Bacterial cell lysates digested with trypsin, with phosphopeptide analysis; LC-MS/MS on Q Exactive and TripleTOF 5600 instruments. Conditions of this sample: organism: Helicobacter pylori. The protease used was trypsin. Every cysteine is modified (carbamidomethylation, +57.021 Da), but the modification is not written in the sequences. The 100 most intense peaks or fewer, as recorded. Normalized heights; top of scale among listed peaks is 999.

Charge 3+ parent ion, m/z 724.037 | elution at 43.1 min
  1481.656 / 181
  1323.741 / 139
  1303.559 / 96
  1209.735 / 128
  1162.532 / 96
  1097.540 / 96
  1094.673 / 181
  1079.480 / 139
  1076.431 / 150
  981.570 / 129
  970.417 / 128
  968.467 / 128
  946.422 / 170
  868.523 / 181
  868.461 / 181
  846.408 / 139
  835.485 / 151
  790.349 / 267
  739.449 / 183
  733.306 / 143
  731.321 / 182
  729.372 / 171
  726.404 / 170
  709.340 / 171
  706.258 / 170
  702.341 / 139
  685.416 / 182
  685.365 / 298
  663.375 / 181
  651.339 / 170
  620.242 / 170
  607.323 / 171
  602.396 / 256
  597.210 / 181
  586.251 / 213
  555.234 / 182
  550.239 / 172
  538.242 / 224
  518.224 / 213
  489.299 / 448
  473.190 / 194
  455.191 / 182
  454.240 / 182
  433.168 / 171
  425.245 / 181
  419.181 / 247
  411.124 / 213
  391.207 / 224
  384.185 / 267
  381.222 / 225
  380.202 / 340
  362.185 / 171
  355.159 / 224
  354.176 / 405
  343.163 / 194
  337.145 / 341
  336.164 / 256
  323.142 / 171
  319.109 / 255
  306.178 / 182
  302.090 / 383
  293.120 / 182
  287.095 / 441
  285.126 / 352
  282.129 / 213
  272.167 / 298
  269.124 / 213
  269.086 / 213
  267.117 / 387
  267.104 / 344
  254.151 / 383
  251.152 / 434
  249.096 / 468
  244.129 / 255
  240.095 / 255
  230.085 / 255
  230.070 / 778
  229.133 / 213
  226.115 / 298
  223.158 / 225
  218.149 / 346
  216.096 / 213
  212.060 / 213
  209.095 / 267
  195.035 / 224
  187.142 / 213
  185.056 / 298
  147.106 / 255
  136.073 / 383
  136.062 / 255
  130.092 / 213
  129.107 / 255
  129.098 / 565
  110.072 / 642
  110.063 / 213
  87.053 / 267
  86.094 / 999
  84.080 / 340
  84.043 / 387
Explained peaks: 86.094 = L/I immonium, 110.072 = H immonium, 489.299 = y5, 287.095 = b3, 218.149 = y2, 84.080 = K-NH3 immonium, 602.396 = y6, 269.086 = b3-H2O, 586.251 = b11-H2O^2+, 739.449 = y7, 1094.673 = y10, 726.404 = y13^2+, 1076.431 = b10, 1323.741 = y12, 981.570 = y9, 968.467 = b18-NH3^2+
Candidates:
1. DNGIGM(ox)DKNDLIEHLGTIAK	fairly high
Modified residues: oxidation on M6
Molecular formula: C91H152N26O33S
Explained intensity: 20%
Organism: Helicobacter pylori
Precursor neutral mass: 2169.089 Da